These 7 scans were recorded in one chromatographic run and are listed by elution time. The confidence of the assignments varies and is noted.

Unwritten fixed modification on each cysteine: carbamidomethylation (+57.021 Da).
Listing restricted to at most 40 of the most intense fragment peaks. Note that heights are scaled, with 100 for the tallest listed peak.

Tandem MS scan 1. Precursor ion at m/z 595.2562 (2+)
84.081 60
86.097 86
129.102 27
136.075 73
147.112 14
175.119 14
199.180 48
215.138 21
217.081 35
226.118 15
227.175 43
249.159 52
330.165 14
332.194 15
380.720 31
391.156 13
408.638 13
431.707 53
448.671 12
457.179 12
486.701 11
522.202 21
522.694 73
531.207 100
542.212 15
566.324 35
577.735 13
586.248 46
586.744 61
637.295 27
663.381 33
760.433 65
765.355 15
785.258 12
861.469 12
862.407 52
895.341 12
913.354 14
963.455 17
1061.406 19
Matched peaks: no assignments
Candidate: no peptide assigned
Measured neutral mass: 1188.498 Da

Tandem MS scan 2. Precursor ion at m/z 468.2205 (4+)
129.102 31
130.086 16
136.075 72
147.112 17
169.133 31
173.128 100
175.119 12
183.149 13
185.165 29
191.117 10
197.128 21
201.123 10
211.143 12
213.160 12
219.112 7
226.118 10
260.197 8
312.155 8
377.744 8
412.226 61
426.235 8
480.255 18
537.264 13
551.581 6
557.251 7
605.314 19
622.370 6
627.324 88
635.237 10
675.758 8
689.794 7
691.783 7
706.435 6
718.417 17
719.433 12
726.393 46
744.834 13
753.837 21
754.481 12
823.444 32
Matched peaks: y1-H2O at 129.10, y1-NH3 at 130.09, imm(Y) at 136.08, y1 at 147.11, a2 at 173.13, b2 at 201.12, y2 at 260.20, y13³⁺ at 557.25, b11²⁺ at 675.76, y12-H2O²⁺ at 744.83, y12²⁺ at 753.84
Candidate: SIYGEKFEDENFILK + a calcium ion in place of two protons (+37.947 Da) (site open), about even
Measured neutral mass: 1868.853 Da

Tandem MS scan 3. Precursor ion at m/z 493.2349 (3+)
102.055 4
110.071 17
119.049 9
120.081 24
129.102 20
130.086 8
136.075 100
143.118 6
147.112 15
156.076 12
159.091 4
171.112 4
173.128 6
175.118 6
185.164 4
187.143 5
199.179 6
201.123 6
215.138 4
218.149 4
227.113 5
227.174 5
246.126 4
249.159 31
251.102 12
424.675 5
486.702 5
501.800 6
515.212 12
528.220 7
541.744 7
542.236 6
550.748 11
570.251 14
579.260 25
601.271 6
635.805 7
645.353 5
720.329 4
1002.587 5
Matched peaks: y1-H2O at 129.10, y1-NH3 at 130.09, imm(Y) at 136.08, y1 at 147.11, int. IT-CO at 187.14, int. IT at 215.14, a2 at 249.16, y9-H2O²⁺ at 541.74, y9-NH3²⁺ at 542.24, y9²⁺ at 550.75, y10²⁺ at 601.27
Candidate: YITPDQLADLYK and a calcium ion in place of two protons (+37.947 Da), position not fixed by the fragments, about even
Measured neutral mass: 1476.683 Da

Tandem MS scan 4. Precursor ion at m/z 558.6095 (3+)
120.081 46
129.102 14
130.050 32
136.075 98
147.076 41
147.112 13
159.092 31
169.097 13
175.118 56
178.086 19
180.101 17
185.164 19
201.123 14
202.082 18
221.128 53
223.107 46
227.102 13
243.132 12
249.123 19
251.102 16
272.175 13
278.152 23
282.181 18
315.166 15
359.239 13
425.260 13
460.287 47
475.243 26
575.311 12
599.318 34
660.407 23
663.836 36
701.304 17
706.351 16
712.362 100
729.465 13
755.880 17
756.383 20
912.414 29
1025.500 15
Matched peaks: imm(Y) at 136.08, y1 at 175.12, int. TV at 201.12, a2 at 223.11, int. PE at 227.10, b2 at 251.10, y3 at 359.24, y4 at 460.29, y13³⁺ at 475.24, y11²⁺ at 599.32, y6 at 660.41, y12²⁺ at 663.84, y13²⁺ at 712.36, y14²⁺ at 755.88, y14²⁺+i at 756.38
Candidate: YSPEEIAMATVTALR plus a sodium ion in place of a proton (+21.982 Da), site not determined, highly likely
From protein: Fructose-bisphosphate aldolase C (Aldoc, P05063) | Measured neutral mass: 1672.807 Da

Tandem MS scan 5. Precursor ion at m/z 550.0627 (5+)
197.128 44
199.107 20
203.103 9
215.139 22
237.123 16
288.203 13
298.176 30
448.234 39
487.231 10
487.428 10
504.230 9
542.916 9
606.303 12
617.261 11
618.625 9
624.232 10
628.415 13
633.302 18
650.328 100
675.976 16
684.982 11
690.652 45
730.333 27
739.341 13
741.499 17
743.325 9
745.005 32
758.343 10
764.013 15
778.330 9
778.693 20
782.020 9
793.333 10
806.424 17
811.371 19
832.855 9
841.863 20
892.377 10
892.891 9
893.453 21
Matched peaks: b2-H2O at 197.13, int. TP at 199.11, int. TT at 203.10, b2 at 215.14, y2 at 288.20, b3-H2O at 298.18, y3 at 448.23, y9-NH3²⁺ at 504.23, b11-H2O²⁺ at 617.26, y5-NH3 at 633.30, y5 at 650.33, y19³⁺ at 690.65, y20³⁺ at 745.01, y21³⁺ at 778.69, y7 at 806.42, y8 at 893.45
Candidate: LTTPTYGDLNHLVSATMSGVTTCLR plus a calcium ion in place of two protons (+37.947 Da), site not determined, about even
Measured neutral mass: 2745.277 Da

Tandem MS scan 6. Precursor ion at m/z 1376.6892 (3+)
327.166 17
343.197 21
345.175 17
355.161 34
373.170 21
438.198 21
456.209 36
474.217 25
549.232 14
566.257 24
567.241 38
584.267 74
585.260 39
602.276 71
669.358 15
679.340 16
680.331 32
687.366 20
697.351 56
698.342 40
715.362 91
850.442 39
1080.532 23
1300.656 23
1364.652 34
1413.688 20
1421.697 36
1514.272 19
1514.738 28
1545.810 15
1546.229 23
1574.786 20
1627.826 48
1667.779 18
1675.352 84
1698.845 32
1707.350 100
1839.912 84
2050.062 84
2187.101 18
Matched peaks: int. ITQ at 343.20, a4 at 345.18, b4-H2O at 355.16, b4 at 373.17, b5-H2O at 456.21, b5 at 474.22, b6-H2O at 584.27, b6 at 602.28, int. PILTM(ox)P at 669.36, a7 at 687.37, b7-H2O at 697.35, b7-NH3 at 698.34, b7 at 715.36, y7 at 850.44, y9 at 1080.53, y24-NH3²⁺ at 1364.65, y12 at 1413.69, y25²⁺ at 1421.70, y13 at 1514.74, y14 at 1627.83, y30-CH4SO²⁺ at 1675.35, y30-NH3²⁺ at 1698.85, y30²⁺ at 1707.35, y16 at 1839.91, y18 at 2050.06, y19 at 2187.10
Candidate: N(deam)GSITQIPILTM(ox)PNDDITHPIPDLTGYITEGQIYVDR, highly likely
Molecular formula: C182H287N45O62S | Calculated monoisotopic mass: 4127.0409 Da | Explained intensity: 78% | From protein: V-type proton ATPase subunit B, brain isoform (Atp6v1b2, P62814) | Measured neutral mass: 4127.046 Da | Residues whose order the peaks leave open: N1-I4, P8-M12, P13-T18, P20-I21, P22-D23, G26-I28, T29-E30, G31-R37

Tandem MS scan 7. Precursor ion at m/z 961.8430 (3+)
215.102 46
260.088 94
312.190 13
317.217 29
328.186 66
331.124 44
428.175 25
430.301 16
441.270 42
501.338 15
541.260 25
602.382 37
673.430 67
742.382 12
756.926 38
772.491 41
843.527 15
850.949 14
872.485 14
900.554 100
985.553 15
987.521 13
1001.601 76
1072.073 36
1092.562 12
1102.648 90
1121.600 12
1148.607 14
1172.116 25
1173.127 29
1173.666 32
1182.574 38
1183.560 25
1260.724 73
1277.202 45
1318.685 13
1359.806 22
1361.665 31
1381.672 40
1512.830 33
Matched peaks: no assignments
Candidate: not identified
Measured neutral mass: 2882.507 Da

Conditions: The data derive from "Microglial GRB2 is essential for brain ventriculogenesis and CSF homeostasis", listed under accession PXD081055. Derived from Mus musculus. The study asks how loss of the adaptor protein GRB2 in microglia affects brain development and cerebrospinal fluid homeostasis. Whole brains from control (Grb2 fl/fl) mice and hydrocephalic mice with microglia-specific Grb2 deletion (Cx3cr1-Cre Grb2 fl/fl) were compared by label-free proteomics. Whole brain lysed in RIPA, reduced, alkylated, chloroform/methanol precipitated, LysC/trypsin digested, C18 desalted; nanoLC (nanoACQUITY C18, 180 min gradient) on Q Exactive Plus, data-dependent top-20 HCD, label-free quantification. Sample details: material: whole brain; genotype: wild type (Grb2 fl/fl control). Digestion of the proteins employed trypsin. Data were collected with HCD fragmentation on Q Exactive Plus.